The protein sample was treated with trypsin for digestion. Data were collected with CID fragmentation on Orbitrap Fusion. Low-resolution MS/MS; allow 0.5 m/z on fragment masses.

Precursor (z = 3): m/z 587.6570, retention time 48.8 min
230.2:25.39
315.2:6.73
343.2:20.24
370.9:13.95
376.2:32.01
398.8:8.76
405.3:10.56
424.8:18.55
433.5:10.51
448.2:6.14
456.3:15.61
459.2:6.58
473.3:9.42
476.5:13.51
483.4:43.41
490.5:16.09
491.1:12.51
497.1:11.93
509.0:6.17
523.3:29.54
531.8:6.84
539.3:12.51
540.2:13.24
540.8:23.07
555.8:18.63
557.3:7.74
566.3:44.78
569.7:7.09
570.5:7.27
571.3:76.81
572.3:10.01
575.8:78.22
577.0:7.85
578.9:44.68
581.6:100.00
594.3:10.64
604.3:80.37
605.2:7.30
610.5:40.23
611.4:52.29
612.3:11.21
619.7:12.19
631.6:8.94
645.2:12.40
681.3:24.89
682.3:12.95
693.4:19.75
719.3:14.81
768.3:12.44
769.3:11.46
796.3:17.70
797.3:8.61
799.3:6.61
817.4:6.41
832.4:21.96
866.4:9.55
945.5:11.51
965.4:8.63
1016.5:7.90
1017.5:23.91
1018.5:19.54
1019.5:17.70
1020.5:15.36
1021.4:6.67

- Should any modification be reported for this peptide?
  Yes, the peptide is modified: a TMT 6/10/11-plex tag on the N-terminus, oxidation on M12 and a TMT 6/10/11-plex tag on K13.

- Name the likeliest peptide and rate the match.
  [TMT6plex]-VAPNPTGVDSAM[Oxidation]K[TMT6plex]
Match confidence: 0.99
Alternatives: none

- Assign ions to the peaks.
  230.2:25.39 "?"
315.2:6.73 "?"
343.2:20.24 "?"
370.9:13.95 "?"
376.2:32.01 "y1"
398.8:8.76 "y5++"
405.3:10.56 "b6++"
424.8:18.55 "b7-H2O++"
433.5:10.51 "?"
448.2:6.14 "y6++"
456.3:15.61 "?"
459.2:6.58 "?"
473.3:9.42 "?"
476.5:13.51 "?"
483.4:43.41 "b8++"
490.5:16.09 "?"
491.1:12.51 "?"
497.1:11.93 "?"
509.0:6.17 "?"
523.3:29.54 "y2"
531.8:6.84 "b9-H2O++"
539.3:12.51 "?"
540.2:13.24 "?"
540.8:23.07 "b9++"
555.8:18.63 "?"
557.3:7.74 "?"
566.3:44.78 "?"
569.7:7.09 "?"
570.5:7.27 "?"
571.3:76.81 "?"
572.3:10.01 "?"
575.8:78.22 "y9++"
577.0:7.85 "?"
578.9:44.68 "?"
581.6:100.00 "p-H2O+++"
594.3:10.64 "y3"
604.3:80.37 "?"
605.2:7.30 "?"
610.5:40.23 "?"
611.4:52.29 "b4"
612.3:11.21 "b4 13C"
619.7:12.19 "?"
631.6:8.94 "?"
645.2:12.40 "?"
681.3:24.89 "y4"
682.3:12.95 "y4 13C"
693.4:19.75 "b12++"
719.3:14.81 "?"
768.3:12.44 "?"
769.3:11.46 "?"
796.3:17.70 "y5"
797.3:8.61 "y5 13C"
799.3:6.61 "?"
817.4:6.41 "?"
832.4:21.96 "?"
866.4:9.55 "b7"
945.5:11.51 "?"
965.4:8.63 "b8"
1016.5:7.90 "?"
1017.5:23.91 "?"
1018.5:19.54 "?"
1019.5:17.70 "?"
1020.5:15.36 "?"
1021.4:6.67 "?"

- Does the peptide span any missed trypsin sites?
  The peptide contains none.

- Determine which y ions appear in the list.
  y1, y2, y3, y4, y5, y6 and y9.

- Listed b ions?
  b4, b6, b7, b8, b9 and b12.

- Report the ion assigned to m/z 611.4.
  The peak at m/z 611.4 comes from b4, that is, the first 4 residues (VAPN), charge 1+.